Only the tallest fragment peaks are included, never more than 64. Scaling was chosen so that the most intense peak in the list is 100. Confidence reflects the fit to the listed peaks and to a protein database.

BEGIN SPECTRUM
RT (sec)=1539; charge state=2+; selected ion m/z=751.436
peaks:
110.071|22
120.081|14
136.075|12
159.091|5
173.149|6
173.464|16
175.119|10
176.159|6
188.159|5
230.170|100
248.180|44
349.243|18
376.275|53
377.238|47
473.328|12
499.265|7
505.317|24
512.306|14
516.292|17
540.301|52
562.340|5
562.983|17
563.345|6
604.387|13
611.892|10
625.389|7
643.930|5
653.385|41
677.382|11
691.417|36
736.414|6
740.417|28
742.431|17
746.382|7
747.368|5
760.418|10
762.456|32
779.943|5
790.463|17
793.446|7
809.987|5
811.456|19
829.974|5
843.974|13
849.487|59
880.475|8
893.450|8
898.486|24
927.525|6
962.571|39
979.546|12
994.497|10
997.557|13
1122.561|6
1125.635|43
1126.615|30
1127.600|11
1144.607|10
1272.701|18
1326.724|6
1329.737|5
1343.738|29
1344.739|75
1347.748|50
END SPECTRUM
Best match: (+229.16)-FYLSASVEK(+229.16)
ID confidence: 99%
Chemical formula: C65[13C]8H114N12[15N]2O19
Monoisotopic mass: 1500.8594 Da
Cleavages seen: 8 of 8
Taxon: Chaetomium thermophilum
Observed mass: 1500.857 Da
Assignments: intact tag = 230.170 | y6 = 849.487 | y1 = 376.275 | b2 = 540.301 | b1 = 377.238 | y8 = 1125.635 | b3 = 653.385 | y7 = 962.571 | y4 = 691.417 | y5 = 762.456 | b4 = 740.417 | y2 = 505.317 | b6 = 898.486 | b5 = 811.456 | a1 = 349.243 | prec-H2O²⁺ = 742.431 | a2 = 512.306 | F immonium = 120.081 | y3 = 604.387 | b7 = 997.557 | Y immonium = 136.075 | b7-H2O = 979.546 | b6-H2O = 880.475 | a3 = 625.389 | b5-H2O = 793.446

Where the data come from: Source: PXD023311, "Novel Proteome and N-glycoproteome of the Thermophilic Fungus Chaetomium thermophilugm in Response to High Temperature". The sample is from Thermochaetoides thermophila. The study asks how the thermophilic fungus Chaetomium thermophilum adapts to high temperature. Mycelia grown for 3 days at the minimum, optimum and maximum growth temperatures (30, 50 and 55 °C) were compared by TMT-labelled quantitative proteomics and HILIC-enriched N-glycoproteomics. Sample details: strain: CGMCC 3.17990; material: mycelium; medium: CCM medium; time: 3 days growth; temperature: 30, 50 and 55 °C mixed in one TMT set; fraction: 15. Enzyme: trypsin. Instrument used: Q Exactive Plus. Fragmentation used: HCD.